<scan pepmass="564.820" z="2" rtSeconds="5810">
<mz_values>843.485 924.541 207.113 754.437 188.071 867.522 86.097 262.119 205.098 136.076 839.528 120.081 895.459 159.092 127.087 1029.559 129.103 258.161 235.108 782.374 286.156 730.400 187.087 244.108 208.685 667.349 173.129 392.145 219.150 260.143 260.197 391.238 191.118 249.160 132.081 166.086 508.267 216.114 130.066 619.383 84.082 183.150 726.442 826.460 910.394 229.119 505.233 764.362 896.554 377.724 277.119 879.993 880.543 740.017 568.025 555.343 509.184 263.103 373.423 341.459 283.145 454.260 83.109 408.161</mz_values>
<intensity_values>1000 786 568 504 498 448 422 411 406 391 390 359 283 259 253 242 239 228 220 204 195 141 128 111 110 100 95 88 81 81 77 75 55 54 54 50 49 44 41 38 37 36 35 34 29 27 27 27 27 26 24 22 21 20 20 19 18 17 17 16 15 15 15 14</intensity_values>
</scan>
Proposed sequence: VWLRAQLGW (99%)
Modifications: none
Chemical formula: C55H81N15O11
Calculated monoisotopic mass: 1127.6240 Da
Bonds covered: 7 of 8
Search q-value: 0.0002
Taxon: Homo sapiens
Order taken from the database: A5-Q6
Matched peaks: 843.485: y7; 924.541: b8; 754.437: b6; 867.522: b7; 86.097: imm(L/I); 262.119: y2; 205.098: y1; 839.528: a7; 159.092: imm(W); 1029.559: y8; 258.161: a2; 286.156: b2; 730.400: y6; 187.087: y1-H2O; 244.108: y2-H2O; 726.442: a6; 826.460: y7-NH3; 896.554: a8; 377.724: b6++; 555.343: b4; 454.260: b8-NH3++

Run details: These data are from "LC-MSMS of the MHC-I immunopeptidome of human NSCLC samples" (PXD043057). Origin (species): Homo sapiens. Conditions of this sample: material: lung tumor tissue; clinical group: non-small cell lung carcinoma; extract: MHC class I immunoprecipitation (W6/32), eluted peptides. No digest: the peptides were measured without adding a protease. MS/MS acquired on orbitrap.